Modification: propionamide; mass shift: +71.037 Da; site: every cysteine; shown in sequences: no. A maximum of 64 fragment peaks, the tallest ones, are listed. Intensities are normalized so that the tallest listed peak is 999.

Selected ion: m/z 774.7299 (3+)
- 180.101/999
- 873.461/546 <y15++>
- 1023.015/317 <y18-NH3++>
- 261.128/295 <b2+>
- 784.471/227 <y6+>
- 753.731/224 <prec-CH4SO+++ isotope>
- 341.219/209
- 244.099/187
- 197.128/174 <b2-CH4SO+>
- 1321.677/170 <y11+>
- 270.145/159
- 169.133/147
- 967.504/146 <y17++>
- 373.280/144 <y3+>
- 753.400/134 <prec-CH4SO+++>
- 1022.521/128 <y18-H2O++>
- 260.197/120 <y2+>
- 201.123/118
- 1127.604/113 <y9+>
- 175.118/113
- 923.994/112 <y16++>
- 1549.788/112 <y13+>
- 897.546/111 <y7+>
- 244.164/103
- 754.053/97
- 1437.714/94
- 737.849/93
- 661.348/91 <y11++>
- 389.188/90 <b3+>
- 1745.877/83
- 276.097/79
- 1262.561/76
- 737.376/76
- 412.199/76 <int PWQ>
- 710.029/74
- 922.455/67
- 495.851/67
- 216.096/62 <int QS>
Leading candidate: LM(ox)QSTPVIDGHN(deam)DLPWQLLK
Posterior probability: 0.95
Modified residues: oxidation on M2 and deamidation on N12; Chemical formula: C104H164N26O32S; Calculated monoisotopic mass: 2321.1726 Da; Precursor error: -2.0 ppm; From protein: Dipeptidase 1 (DPEP1, Q3SZM7); Organism: Bos taurus

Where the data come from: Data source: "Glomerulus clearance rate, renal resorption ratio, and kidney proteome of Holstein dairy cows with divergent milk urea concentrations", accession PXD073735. Organism: Bos taurus. Experimental condition: strain: German Holstein; material: kidney cortex and medulla; medium: total mixed ration, 15% crude protein. Peptides were generated by digestion with trypsin. Data were collected on Q Exactive HF.